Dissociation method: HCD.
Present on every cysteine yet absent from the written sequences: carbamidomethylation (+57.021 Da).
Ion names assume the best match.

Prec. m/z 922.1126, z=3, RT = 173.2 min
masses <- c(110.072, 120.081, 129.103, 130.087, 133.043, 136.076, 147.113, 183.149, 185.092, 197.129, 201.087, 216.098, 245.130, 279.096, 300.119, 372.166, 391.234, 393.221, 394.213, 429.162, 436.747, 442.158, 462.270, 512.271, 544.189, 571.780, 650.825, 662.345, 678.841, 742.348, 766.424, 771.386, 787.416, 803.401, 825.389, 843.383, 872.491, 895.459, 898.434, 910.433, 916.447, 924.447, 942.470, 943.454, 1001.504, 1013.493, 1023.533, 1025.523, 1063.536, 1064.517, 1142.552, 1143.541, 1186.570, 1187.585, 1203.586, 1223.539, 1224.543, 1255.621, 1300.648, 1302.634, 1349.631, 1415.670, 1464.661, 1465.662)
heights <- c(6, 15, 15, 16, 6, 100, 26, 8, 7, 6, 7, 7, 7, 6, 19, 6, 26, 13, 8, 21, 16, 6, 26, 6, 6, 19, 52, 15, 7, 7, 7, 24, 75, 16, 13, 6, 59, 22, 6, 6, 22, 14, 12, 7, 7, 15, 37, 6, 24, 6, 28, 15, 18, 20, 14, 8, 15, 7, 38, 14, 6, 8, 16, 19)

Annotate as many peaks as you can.
147.113 [y1]; 391.234 [y3]; 462.270 [y4]; 662.345 [y6]; 872.491 [y8]; 436.747 [y8++]; 1203.586 [y11]; 1300.648 [y12]; 650.825 [y12++]; 1415.670 [y13]; 898.434 [y23+++]; 393.221 [b4]; 766.424 [b7]; 895.459 [b8]; 1023.533 [b9]; 512.271 [b9++]; 1186.570 [b10]; 1349.631 [b11]; 1464.661 [b12]; 129.103 [y1-H2O]; 130.087 [y1-NH3]; 916.447 [precursor-NH3+++]; 185.092 [internal PS]; 201.087 [internal AE]; 245.130 [internal PF]; 279.096 [internal YD]; 300.119 [internal DPS]; 429.162 [internal PSDE]; 442.158 [internal YYD]; 110.072 [imm H]; 120.081 [imm F]; 136.076 [imm Y]; 1465.662 [b12 13C]

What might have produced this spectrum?
1. ALAHPYLEQYYDPSDEPIAEAPFK: high